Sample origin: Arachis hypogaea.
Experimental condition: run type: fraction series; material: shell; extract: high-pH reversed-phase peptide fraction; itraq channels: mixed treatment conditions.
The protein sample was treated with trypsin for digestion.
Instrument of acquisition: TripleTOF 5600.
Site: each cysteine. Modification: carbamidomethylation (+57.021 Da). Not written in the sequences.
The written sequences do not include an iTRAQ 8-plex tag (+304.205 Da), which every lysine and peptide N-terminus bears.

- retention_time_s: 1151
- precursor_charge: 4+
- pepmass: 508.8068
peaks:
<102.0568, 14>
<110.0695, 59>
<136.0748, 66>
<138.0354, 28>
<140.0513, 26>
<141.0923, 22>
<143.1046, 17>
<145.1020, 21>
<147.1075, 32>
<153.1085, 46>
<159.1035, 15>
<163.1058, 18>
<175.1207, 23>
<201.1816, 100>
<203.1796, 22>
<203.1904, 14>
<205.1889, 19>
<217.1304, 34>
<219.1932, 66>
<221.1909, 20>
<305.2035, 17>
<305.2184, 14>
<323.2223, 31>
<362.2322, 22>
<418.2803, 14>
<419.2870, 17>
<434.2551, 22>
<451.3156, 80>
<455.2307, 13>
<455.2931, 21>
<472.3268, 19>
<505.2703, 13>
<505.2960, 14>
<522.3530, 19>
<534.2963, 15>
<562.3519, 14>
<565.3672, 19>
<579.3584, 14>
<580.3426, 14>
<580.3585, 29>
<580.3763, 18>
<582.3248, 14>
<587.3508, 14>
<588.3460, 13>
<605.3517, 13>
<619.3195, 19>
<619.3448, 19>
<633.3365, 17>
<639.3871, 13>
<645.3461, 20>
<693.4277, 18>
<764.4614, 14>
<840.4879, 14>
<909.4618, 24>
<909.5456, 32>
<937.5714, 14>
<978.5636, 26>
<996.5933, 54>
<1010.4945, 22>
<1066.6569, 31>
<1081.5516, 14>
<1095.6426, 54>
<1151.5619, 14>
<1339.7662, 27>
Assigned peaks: 451.3156 = y1+, 580.3585 = y2+, 693.4277 = y3+, 937.5714 = y5+, 362.2322 = b1+, 909.5456 = b3+, 455.2931 = b3++, 996.5933 = b4+, 1095.6426 = b5+, 1339.7662 = b7+, 562.3519 = y2-H2O+, 978.5636 = b4-H2O+, 588.3460 = b6-NH3++
Best hit: GKDSVPFLEK
Match confidence: high
Elemental formula: C72[13C]21H154N21[15N]3O25; Theoretical neutral mass: 2031.2133 Da; Precursor error: -7.4 ppm; Bonds covered: 7 of 9; From protein: Aminomethyltransferase (Ahy_B04g069470, A0A444ZCQ0); Protein positions: 93-102; Taxon: Arachis hypogaea; Order not shown by the fragments: K2-D3, P6-F7